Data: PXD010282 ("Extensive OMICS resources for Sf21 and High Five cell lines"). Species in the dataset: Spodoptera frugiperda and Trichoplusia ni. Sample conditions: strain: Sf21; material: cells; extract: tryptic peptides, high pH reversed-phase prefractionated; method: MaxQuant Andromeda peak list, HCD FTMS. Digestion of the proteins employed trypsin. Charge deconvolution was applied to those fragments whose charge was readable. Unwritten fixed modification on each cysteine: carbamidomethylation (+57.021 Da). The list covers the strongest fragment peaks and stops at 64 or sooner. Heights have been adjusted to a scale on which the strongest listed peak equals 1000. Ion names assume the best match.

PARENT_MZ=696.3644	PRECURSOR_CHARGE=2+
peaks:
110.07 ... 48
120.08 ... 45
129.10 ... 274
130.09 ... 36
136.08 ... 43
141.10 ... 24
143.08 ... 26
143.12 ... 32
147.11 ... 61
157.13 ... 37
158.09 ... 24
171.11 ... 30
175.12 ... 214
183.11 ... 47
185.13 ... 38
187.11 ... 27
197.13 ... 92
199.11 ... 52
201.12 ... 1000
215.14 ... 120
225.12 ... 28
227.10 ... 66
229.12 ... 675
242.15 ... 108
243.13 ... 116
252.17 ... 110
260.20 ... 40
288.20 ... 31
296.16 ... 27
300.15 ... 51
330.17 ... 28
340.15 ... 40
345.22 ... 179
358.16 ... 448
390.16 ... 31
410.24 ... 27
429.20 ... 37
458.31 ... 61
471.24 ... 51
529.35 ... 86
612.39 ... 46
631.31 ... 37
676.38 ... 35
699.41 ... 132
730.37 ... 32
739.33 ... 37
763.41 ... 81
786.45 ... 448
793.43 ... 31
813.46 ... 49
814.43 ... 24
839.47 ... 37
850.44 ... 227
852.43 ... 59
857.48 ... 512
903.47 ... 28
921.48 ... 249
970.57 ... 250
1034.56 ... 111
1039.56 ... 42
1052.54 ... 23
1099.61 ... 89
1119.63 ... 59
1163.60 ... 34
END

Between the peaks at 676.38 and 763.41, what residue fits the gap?
The spacing of 87.03 matches serine (S), whose residue mass is 87.03.

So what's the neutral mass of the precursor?
Multiplying (m/z − 1.00728) by 2 gives a neutral mass of 1390.714 Da.

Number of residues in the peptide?
Peptide length = 13 residues.

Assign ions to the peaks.
y1: 175.12
y2: 288.20
y3: 345.22
y4: 458.31
y5: 529.35
y6: 676.38
y7: 763.41
y8: 850.44
y9: 921.48
y10: 1034.56
y11: 1163.60
b2: 229.12
b3: 358.16
b4: 471.24
y1-NH3: 158.09
y6-CH4SO: 612.39
y7-CH4SO: 699.41
y8-CH4SO: 786.45
y9-CH4SO: 857.48
y9-H2O: 903.47
y10-CH4SO: 970.57
y11-CH4SO: 1099.61
b3-H2O: 340.15
a2: 201.12
a3: 330.17
int. LG-CO: 143.12
int. LA-CO: 157.13
int. LG: 171.11
int. LA: 185.13
int. LE-CO: 215.14
int. LE-H2O: 225.12
int. ALG: 242.15
int. LE: 243.13

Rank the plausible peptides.
#1 DLELASSM[Oxidation]ALGIR [0.99]

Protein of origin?
3-hydroxyisobutyrate dehydrogenase (SFRICE_012523, A0A2H1V253, Spodoptera frugiperda), residues 267 to 279.

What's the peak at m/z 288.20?
m/z 288.20 = y2; the last 2 residues (IR), charge 1+.

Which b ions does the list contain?
b2, b3 and b4.

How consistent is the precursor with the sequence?
Calculated m/z: 696.3636; error: +1.2 ppm.